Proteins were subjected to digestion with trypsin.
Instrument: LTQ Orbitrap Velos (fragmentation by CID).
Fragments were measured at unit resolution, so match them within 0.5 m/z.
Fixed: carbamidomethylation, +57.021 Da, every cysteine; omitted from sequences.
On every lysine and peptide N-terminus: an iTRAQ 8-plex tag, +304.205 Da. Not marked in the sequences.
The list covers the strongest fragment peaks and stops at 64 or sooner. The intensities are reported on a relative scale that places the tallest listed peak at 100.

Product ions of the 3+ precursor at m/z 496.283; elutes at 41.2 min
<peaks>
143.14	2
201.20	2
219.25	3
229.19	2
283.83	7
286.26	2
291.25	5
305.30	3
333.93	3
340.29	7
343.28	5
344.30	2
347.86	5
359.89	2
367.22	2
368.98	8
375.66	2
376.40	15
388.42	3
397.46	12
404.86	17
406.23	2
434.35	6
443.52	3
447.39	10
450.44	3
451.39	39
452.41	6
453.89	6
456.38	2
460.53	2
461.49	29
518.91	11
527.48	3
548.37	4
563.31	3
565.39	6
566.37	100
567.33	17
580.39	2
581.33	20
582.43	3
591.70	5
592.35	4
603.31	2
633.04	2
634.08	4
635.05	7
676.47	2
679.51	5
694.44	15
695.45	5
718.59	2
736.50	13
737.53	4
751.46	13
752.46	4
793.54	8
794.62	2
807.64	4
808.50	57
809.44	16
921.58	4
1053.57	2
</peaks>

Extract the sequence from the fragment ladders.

The neutral mass is 1485.827 Da for the 3+ precursor at m/z 496.283.

y series from the C-terminal end, starting value H2O + H+ (19.018):
y1 451.39: +432.37 = K(+304.21)
y2 566.37: +114.98 = D
y3 679.51: +113.14 = L/I
y4 736.50: +56.99 = G
y5 793.54: +57.04 = G
y7 1053.57: +260.03 = maybe E + M, or F + L/I, or L/I + M(+15.99), or P + Y; order not shown
From the last y ion to the intact peptide (MH+): 433.26 = E with the terminal +304.21

b ladder as read from the N-terminus, with a proton (1.007) as the base:
b2 581.33: +580.32 = maybe E + F, or E + M(+15.99), or L/I + Y, after taking off the terminal +304.21; order not shown
b3 694.44: +113.11 = L/I
b4 751.46: +57.02 = G
b5 808.50: +57.04 = G
b6 921.58: +113.08 = L/I
MH+ minus water minus the last b ion: 547.24 = maybe D + K(+304.21); order not shown

Between the cleavages of b 581.33 and y 1053.57, by the precursor mass: 147.06 = tentatively F, or M(+15.99)

These steps get as far as E<gap 147.06>LGGLDK, leaving the gaps open. Leu and Ile weigh the same, so both are written L.

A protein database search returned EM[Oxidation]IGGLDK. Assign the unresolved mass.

147.06 Da is M[Oxidation], whose residues add up to 147.035.
The peptide's calculated mass is 1485.832 Da.

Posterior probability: 99%
Fragment matches: 283.83 (y2(2+)), 340.29 (y3(2+)), 368.98 (y4(2+)), 376.40 (b4(2+)), 397.46 (y5(2+)), 404.86 (b5(2+)), 451.39 (y1), 453.89 (y6(2+)), 461.49 (b6(2+)), 527.48 (y7(2+)), 548.37 (y2-18), 563.31 (b2-18), 566.37 (y2), 567.33 (y2 M+1), 581.33 (b2), 582.43 (b2 M+1), 679.51 (y3), 694.44 (b3), 695.45 (b3 M+1), 736.50 (y4), 737.53 (y4 M+1), 751.46 (b4), 752.46 (b4 M+1), 793.54 (y5), 794.62 (y5 M+1), 808.50 (b5), 809.44 (b5 M+1), 921.58 (b6), 1053.57 (y7)